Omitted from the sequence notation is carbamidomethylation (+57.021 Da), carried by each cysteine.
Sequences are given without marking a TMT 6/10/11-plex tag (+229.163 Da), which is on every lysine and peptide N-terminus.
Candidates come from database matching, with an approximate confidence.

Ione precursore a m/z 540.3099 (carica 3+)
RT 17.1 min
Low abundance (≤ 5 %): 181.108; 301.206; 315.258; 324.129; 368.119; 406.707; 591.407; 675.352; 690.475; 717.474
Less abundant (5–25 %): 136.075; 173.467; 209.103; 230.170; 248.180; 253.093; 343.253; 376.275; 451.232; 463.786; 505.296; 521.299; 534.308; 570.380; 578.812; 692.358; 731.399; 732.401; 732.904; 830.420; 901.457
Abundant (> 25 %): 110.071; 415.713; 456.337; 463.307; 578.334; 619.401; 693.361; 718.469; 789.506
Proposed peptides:
* IIYVAHDDSK: confident, 99%
Elemental formula: C68[13C]8H121N15[15N]2O21; Precursor mass error: -3.3 ppm; Cleavages seen: 9 of 9; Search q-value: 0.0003; From protein: Proteasome subunit alpha type (CTHT_0059300, G0SD84); Location: 225-234; Organism: Chaetomium thermophilum; Residues whose order the peaks leave open: none
Identified fragments: 110.071 [H immonium], 136.075 [Y immonium], 181.108 [int. AH-CO], 209.103 [int. AH], 230.170 [tag ion], 253.093 [int. HD], 315.258 [a1], 324.129 [int. AHD], 343.253 [b1], 368.119 [int. HDD], 376.275 [y1], 406.707 [y5-H2O(2+)], 415.713 [y5(2+)], 451.232 [y6(2+)], 456.337 [b2], 463.307 [y2], 463.786 [b6(2+)], 521.299 [b7(2+)], 534.308 [precursor-H2O(3+)], 578.334 [y3], 578.812 [b8(2+)], 591.407 [a3], 619.401 [b3], 675.352 [y4-H2O], 690.475 [a4], 693.361 [y4], 718.469 [b4], 789.506 [b5], 830.420 [y5], 901.457 [y6]

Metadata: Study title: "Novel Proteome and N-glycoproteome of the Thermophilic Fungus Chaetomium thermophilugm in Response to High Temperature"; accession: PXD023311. Species sampled: Thermochaetoides thermophila. Sample conditions: strain: CGMCC 3.17990; material: mycelium; medium: CCM medium; time: 3 days growth; temperature: 30, 50 and 55 °C mixed in one TMT set; fraction: 1. The digestion used trypsin. Precursors were fragmented using HCD; instrument: Q Exactive Plus.